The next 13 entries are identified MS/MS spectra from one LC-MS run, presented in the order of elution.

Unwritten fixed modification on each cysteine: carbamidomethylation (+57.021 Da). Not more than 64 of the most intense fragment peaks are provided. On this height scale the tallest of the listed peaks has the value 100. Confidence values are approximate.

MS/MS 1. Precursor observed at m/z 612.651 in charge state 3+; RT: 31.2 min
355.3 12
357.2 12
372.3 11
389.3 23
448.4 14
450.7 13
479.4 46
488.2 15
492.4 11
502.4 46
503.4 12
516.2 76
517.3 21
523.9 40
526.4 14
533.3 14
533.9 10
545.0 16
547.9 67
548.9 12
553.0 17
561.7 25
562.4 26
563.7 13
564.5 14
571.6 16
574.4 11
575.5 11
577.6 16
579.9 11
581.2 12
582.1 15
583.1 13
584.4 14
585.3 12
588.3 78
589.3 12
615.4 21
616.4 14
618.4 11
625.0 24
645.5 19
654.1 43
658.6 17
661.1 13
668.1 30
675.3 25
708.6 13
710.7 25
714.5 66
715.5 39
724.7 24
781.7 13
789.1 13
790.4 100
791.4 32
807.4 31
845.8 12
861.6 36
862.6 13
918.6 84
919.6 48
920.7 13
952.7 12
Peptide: RVCGDSDKGFIVINQK, 99%
PTMs: only the fixed ones
Backbone bonds with an ion: 9 of 15
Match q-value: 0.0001
Ions assigned: b7 790.4 | y8 or b8 918.6 | b5 588.3 | y6 714.5 | y4 502.4 | b9-18^2 479.4 | y9^2 523.9 | y6 M+1 715.5 | y7 861.6 | b7 M+1 791.4 | b12^2 668.1 | b6 675.3 | y11^2 625.0 | b13^2 724.7 | y3 389.3 | b9^2 488.2 | y5-17 584.4 | y7 M+1 862.6 | b14^2 781.7 | y4 M+1 503.4 | b5 M+1 589.3 | b11^2 618.4 | y3-17 372.3

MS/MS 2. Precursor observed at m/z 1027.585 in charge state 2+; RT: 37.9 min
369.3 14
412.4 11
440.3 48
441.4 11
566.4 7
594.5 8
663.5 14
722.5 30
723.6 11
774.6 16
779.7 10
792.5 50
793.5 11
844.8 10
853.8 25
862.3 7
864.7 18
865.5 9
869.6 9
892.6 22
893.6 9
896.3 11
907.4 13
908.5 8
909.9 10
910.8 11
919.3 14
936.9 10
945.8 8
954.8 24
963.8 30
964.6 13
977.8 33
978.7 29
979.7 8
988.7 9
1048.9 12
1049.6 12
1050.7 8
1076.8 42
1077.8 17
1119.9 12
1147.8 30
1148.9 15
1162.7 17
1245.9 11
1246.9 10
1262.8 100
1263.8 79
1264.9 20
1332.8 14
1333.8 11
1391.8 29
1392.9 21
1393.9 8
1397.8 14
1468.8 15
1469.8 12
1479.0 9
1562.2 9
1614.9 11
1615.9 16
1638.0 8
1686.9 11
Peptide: RIVAPGKGILAADESTGSIAK, 99%
PTMs: none
Backbone bonds with an ion: 14 of 20
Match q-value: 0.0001
Organism: Gallus gallus
Ions assigned: b13 1262.8 | b13 M+1 1263.8 | y8 792.5 | b4 440.3 | b11 1076.8 | b7 722.5 | b12 1147.8 | b14 1391.8 | b20^2 954.8 | b9 892.6 | b14 M+1 1392.9 | a9 864.7 | y12 1162.7 | b11 M+1 1077.8 | b12 M+1 1148.9 | b3 369.3 | y14 1332.8 | y7 663.5 | y9 907.4 | y11 1049.6 | a4 412.4 | y14 M+1 1333.8 | y8 M+1 793.5 | b4 M+1 441.4 | y17 1614.9 | b7 M+1 723.6 | b8 779.7 | b9 M+1 893.6 | b10-17 988.7 | b15 1479.0 | y9 M+1 908.5 | y11 M+1 1050.7 | b6 594.5 | a6 566.4 | b18^2 862.3

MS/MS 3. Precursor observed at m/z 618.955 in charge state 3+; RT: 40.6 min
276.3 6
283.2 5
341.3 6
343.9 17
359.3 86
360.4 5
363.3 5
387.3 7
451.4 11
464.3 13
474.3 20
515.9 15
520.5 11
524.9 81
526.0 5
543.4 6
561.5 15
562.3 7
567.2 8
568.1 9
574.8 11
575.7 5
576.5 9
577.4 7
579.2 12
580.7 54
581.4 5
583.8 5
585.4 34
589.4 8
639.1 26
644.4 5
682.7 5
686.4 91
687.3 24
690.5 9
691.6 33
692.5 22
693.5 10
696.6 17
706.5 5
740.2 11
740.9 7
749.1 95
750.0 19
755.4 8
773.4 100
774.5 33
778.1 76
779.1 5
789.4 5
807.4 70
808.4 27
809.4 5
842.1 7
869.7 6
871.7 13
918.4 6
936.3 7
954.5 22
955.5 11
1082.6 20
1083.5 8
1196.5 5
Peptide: DGKYDLDFKSPDDPSR, 99%
PTMs: none
Backbone bonds with an ion: 12 of 15
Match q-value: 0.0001
Ions assigned: y7 773.4 | b13^2 749.1 | y6 686.4 | y3 359.3 | y9^2 524.9 | y13^2 778.1 | b7 807.4 | y15^3 580.7 | b10^2 585.4 | y7 M+1 774.5 | b12^2 691.6 | b7 M+1 808.4 | y11^2 639.1 | y6 M+1 687.3 | b8 954.5 | b9 1082.6 | y4 474.3 | y12^2 696.6 | y6^2 343.9 | y9-18^2 515.9 | b4 464.3 | b5 579.2 | b8 M+1 955.5 | y8^2 451.4 | b10-18^2 576.5 | b9 M+1 1083.5 | y5 589.4 | y7-18 755.4 | y14^2 842.1 | y7^2 387.3 | y3-18 341.3 | b7-18 789.4 | b3-18 283.2 | y3 M+1 360.4

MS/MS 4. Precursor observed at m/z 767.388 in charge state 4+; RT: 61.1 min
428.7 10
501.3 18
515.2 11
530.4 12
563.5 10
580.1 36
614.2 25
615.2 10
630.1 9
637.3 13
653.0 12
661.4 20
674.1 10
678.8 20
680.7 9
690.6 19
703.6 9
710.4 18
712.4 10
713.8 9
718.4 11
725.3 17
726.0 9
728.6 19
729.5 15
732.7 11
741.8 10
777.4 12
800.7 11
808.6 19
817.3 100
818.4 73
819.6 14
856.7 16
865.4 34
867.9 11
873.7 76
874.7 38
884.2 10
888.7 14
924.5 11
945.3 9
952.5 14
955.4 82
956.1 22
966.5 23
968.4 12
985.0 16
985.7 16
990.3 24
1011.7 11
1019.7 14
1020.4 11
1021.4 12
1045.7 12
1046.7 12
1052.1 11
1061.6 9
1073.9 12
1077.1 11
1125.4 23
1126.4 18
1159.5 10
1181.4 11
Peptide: VAM[+15.9949]SHFEPNEYINYEKLEKNINIVR, 99%
PTMs: oxidation on M3
Backbone bonds with an ion: 9 of 24
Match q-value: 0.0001
Organism: Gallus gallus
Ions assigned: y13^2 817.3 | y15^2 955.4 | y14^2 873.7 | b10^2 580.1 | y18^2 1125.4 | b11^2 or a6 661.4 | y6 728.6 | y4 501.3 | y6-18 710.4 | b16^2 985.0 | y8 985.7 | y7 or b14^2 856.7 | y16^2 1019.7

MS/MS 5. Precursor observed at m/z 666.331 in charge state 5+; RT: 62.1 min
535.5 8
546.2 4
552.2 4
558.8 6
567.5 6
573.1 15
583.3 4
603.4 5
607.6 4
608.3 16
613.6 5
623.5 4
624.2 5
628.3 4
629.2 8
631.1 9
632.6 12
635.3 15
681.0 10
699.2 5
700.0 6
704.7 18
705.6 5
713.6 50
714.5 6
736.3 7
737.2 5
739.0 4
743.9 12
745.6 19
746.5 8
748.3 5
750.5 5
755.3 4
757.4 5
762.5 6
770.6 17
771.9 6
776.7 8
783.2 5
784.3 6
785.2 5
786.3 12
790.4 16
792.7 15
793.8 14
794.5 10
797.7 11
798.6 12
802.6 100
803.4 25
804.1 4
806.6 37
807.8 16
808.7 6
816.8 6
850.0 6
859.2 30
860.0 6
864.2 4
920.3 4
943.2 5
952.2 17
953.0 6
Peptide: GIWHNNDKTFLVWINEEDHTRVISM[+15.9949]EK, 90%
PTMs: oxidation on M25
Backbone bonds with an ion: 6 of 26
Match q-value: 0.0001
Organism: Gallus gallus
Ions assigned: y13^2 802.6 | b12^2 713.6 | b13^2 806.6 | y14^2 859.2 | y12^2 745.6 | y15^2 952.2 | b5 608.3 | y15^3 635.3 | y14^3 573.1 | y11^2 681.0 | y13^3 535.5

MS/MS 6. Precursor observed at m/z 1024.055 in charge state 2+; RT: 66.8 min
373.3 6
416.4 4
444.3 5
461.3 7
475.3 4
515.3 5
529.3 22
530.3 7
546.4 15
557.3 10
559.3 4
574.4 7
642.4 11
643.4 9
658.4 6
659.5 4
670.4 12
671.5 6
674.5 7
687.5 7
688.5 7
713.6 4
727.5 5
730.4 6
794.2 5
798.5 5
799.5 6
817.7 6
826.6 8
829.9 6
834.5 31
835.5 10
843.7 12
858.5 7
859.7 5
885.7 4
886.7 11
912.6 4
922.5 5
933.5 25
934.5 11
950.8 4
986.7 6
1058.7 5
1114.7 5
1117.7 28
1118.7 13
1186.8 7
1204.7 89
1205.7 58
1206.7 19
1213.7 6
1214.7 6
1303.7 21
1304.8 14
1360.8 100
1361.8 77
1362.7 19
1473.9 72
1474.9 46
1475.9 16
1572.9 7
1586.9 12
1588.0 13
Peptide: FGANAILGVSLAVCKAGAAEK, 99%
PTMs: only the fixed ones
Backbone bonds with an ion: 11 of 20
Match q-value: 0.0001
Ions assigned: y14 1360.8 | y12 1204.7 | y14 M+1 1361.8 | y15 1473.9 | y12 M+1 1205.7 | y15 M+1 1474.9 | y8 834.5 | y11 1117.7 | y9 933.5 | y6-17 529.3 | y13 1303.7 | y6 546.4 | y13 M+1 1304.8 | y11 M+1 1118.7 | y16 M+1 1588.0 | y16 1586.9 | b7-17 670.4 | b9 843.7 | y9 M+1 934.5 | y18^2 or b19^2 886.7 | b6-17 557.3 | y8 M+1 835.5 | b9-17 826.6 | b5 461.3 | b6 574.4 | b16 1572.9 | y7 674.5 | y12-18 1186.8 | y6-17 M+1 530.3 | b7 687.5 | y10-18 986.7 | b13 1213.7 | b4-17 373.3 | b7-17 M+1 671.5 | b8-17 727.5 | b12 1114.7 | b5-17 444.3 | y16^2 794.2 | y5 475.3 | b10-18 912.6 | y11^2 559.3

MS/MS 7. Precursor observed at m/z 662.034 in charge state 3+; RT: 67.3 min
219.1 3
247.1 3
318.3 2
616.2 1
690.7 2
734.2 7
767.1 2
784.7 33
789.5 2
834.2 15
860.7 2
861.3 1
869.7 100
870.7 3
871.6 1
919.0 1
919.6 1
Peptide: FVAVTSTNAAKIFNLYPK, 99%
PTMs: none
Backbone bonds with an ion: 4 of 17
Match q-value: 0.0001
Organism: Gallus gallus
Ions assigned: y16^2 869.7 | y14^2 784.7 | y15^2 834.2 | y13^2 734.2 | a2 219.1 | b2 247.1

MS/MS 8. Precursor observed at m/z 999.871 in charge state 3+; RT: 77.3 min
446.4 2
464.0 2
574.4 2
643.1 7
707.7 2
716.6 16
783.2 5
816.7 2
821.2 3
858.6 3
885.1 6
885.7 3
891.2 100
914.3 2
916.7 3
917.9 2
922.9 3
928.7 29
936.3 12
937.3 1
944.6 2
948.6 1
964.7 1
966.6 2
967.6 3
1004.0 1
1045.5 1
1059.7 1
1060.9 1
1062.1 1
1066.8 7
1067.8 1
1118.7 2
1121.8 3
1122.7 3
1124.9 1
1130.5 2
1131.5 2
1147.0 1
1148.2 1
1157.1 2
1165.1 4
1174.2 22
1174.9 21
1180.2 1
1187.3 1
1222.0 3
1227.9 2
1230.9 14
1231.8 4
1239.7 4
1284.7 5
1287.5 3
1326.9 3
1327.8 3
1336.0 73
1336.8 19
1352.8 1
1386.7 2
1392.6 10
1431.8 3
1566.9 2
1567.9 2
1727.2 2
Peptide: TIIPLISQCTPKVDFPQDQLEKLTGR, 99%
PTMs: only the fixed ones
Backbone bonds with an ion: 11 of 25
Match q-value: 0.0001
Organism: Gallus gallus
Ions assigned: y23^3 891.2 | y23^2 1336.0 | y24^3 928.7 | y20^2 1174.2 | y12^2 716.6 | y21^2 1230.9 | y16^2 936.3 | y24^2 1392.6 | y11^2 643.1 | y18^2 1066.8 | y11 1284.7 | y20^3 783.2 | y20-18^2 1165.1 | y22^3 858.6 | y22^2 1287.5 | y23-18^2 1326.9 | y12 1431.8 | y4 446.4 | y8 944.6 | b14 M+1 1567.9 | b14 1566.9

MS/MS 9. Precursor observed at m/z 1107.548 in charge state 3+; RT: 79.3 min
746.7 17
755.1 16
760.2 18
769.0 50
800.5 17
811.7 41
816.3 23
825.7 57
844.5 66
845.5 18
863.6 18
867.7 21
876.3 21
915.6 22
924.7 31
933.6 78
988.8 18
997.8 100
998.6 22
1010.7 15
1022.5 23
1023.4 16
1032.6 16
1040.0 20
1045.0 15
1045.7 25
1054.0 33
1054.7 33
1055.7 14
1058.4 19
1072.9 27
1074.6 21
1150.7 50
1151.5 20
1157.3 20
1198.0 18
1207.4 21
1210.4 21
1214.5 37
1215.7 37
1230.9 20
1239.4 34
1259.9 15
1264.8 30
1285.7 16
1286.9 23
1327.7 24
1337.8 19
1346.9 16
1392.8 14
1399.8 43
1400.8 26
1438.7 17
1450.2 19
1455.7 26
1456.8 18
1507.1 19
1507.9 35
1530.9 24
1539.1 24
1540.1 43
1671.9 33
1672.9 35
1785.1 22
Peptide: SRLESLGTPGTWNHITDQIGM[+15.9949]FSFTGLNPK, 99%
PTMs: oxidation on M21
Backbone bonds with an ion: 12 of 29
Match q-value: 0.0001
Organism: Gallus gallus
Ions assigned: b18^2 997.8 | b17^2 933.6 | b8 844.5 | b15^2 825.7 | b14^2 769.0 | b13 1399.8 | y11 1214.5 | y15 M+1 1672.9 | y22^2 1239.4 | b19^2 1054.0 | y15 1671.9 | b17-18^2 924.7 | y13 1455.7 | b13 M+1 1400.8 | y12 1327.7 | b28^2 or y28^2 1539.1 | y16 1785.1 | b16^2 876.3 | b24-18^2 1337.8 | y8 863.6 | y13 M+1 1456.8 | y13-17 1438.7 | b24^2 1346.9 | b12 1285.7 | y9 1010.7

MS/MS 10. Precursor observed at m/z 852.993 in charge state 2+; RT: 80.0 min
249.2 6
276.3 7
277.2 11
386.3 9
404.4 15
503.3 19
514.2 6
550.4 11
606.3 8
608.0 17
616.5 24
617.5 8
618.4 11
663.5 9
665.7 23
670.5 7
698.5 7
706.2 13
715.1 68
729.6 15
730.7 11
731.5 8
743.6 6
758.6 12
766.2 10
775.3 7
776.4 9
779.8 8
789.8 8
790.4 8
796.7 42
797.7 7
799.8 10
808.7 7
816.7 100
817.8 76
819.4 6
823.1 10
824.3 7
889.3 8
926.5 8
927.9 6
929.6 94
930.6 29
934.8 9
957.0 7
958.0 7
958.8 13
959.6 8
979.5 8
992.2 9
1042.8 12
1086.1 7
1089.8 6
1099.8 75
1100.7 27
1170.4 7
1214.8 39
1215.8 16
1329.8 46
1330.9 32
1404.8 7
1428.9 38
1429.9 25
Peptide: IYVDDGLISLLVKEK, 99%
PTMs: none
Backbone bonds with an ion: 13 of 14
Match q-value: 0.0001
Ions assigned: y7 816.7 | y8 929.6 | y10 1099.8 | y13^2 715.1 | y12 1329.8 | y14^2 796.7 | y11 1214.8 | y13 1428.9 | y12 M+1 1330.9 | y8 M+1 930.6 | y10 M+1 1100.7 | y5 616.5 | y12^2 665.7 | y4 503.3 | y11^2 608.0 | y11 M+1 1215.8 | y3 404.4 | y6 729.6 | y13-18^2 706.2 | y9 1042.8 | b2 277.2 | y10^2 550.4 | b7 776.4 | b6 663.5 | y3-18 386.3 | y5 M+1 617.5 | b5 606.3 | y2 276.3 | b10 1089.8 | a2 249.2

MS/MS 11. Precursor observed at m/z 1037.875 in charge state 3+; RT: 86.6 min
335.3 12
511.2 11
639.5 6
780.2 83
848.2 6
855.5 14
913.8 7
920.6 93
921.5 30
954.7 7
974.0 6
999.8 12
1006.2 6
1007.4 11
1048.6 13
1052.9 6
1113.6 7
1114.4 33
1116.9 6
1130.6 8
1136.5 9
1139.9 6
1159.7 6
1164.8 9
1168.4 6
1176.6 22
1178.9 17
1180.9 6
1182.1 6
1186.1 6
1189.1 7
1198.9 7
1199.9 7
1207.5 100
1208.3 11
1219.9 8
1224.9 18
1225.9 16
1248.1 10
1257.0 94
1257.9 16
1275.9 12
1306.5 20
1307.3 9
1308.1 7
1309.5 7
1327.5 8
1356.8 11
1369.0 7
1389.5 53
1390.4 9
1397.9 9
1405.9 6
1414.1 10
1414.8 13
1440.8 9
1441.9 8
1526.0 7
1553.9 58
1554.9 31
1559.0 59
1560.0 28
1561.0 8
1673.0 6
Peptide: GVQDTVVGEGTHFLIPWVQKPIIFDCR, 99%
PTMs: only the fixed ones
Backbone bonds with an ion: 16 of 26
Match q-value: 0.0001
Ions assigned: y20^2 1207.5 | y21^2 1257.0 | y7 920.6 | y12^2 780.2 | y12 1559.0 | b15 1553.9 | b25^2 1389.5 | y18^2 1114.4 | b15 M+1 1554.9 | y7 M+1 921.5 | y12 M+1 1560.0 | y9 1176.6 | y22^2 1306.5 | y19^2 1178.9 | y8 1048.6 | y2 335.3 | y10 1275.9 | y23^2 1356.8 | y24^2 1414.1 | b21-18^2 1136.5 | b14 1440.8 | b14 M+1 1441.9 | b13 1327.5 | y9-17 1159.7 | b12 1180.9

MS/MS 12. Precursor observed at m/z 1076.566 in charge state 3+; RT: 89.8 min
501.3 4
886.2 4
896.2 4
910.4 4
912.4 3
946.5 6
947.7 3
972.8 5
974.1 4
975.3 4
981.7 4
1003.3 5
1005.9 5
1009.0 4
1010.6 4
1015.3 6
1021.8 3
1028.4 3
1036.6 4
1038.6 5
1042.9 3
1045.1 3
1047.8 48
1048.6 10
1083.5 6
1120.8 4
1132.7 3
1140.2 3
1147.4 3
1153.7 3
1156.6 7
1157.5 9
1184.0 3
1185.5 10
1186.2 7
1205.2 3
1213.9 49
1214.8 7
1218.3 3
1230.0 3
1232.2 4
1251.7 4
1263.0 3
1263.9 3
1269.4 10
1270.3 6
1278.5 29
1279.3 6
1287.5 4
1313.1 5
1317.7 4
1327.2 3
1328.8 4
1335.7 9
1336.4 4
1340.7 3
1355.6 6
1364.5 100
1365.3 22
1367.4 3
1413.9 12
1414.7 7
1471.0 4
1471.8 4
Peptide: DATNVGDEGGFAPNILENKEALELLKTAIGK, 90%
PTMs: none
Backbone bonds with an ion: 8 of 30
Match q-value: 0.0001
Organism: Gallus gallus
Ions assigned: y26^2 1364.5 | y23^2 1213.9 | y19^2 1047.8 | y24^2 1278.5 | y13 or y27^2 1413.9 | y22^2 1185.5 | y24-18^2 1269.4 | y25^2 1335.7 | b5 501.3 | y28^2 1471.0 | b20^2 1036.6

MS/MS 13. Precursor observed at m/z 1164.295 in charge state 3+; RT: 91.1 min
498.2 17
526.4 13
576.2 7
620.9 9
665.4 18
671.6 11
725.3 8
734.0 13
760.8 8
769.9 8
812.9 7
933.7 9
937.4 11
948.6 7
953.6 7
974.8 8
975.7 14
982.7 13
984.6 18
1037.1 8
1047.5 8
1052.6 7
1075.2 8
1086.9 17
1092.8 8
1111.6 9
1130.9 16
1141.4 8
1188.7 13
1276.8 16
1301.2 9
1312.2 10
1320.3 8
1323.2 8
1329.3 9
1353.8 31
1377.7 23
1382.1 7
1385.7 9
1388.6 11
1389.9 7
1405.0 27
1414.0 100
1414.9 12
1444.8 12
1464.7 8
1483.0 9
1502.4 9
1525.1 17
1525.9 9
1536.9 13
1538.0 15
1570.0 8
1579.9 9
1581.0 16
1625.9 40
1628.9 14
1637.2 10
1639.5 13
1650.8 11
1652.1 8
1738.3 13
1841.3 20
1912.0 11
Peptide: TLAELHPETTLFIIASKTFTTQETITNAVTAK, 90%
PTMs: none
Backbone bonds with an ion: 12 of 31
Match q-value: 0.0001
Ions assigned: y26^2 1414.0 | y15 1625.9 | b12 1353.8 | y26-18^2 1405.0 | y13 1377.7 | y17 1841.3 | b6 665.4 | y14 1525.1 | y31^3 1130.9 | y12 1276.8 | b11-18 1188.7 | b13^2 734.0 | b26^2 1444.8 | y18 1912.0 | b17^2 933.7 | y14 M+1 1525.9 | b14 1579.9 | y10 1047.5

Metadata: organism=Gallus gallus. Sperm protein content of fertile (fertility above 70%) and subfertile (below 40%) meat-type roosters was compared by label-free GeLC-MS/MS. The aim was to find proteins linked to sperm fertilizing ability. Conditions of this sample: material: spermatozoa. Digest: trypsin. MS instrument: LTQ Orbitrap Velos. The fragment scans are low resolution (about ±0.5 m/z).